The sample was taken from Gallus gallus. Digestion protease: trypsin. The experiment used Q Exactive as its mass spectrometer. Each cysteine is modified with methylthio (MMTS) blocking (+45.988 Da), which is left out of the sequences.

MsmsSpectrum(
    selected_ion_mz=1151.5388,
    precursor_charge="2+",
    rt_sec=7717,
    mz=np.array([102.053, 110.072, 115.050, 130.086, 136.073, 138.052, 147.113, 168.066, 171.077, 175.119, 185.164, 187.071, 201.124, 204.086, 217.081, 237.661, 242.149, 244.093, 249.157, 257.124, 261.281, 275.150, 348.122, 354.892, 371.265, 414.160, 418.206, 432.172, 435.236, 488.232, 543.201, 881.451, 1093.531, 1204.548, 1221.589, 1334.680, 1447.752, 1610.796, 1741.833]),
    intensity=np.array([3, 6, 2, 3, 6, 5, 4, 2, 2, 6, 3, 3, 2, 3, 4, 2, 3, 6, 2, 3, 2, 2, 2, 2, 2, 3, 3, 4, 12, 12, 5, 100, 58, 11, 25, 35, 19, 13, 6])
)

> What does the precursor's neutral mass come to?
2301.063 Da, i.e. (m/z − 1.00728) × 2.

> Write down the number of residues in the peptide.
Residues: 20.

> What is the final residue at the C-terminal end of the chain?
It is arginine (R).

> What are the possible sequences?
{"GGETSEMYIIQPDPFTTPYR": "secure, 99%"}

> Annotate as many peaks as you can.
115.050 b2+, 175.119 y1+, 187.071 GE internal, 217.081 SE internal, 242.149 IQ internal, 244.093 b3+, 348.122 SEM internal, 414.160 b5-H2O+, 418.206 y3-NH3+, 432.172 b5+, 435.236 y3+, 543.201 b6-H2O+, 881.451 y7+, 1093.531 y9+, 1221.589 y10+, 1334.680 y11+, 1447.752 y12+

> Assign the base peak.
Ion y7+ is the peak at m/z 881.451: the last 7 residues (PFTTPYR), charge 1+.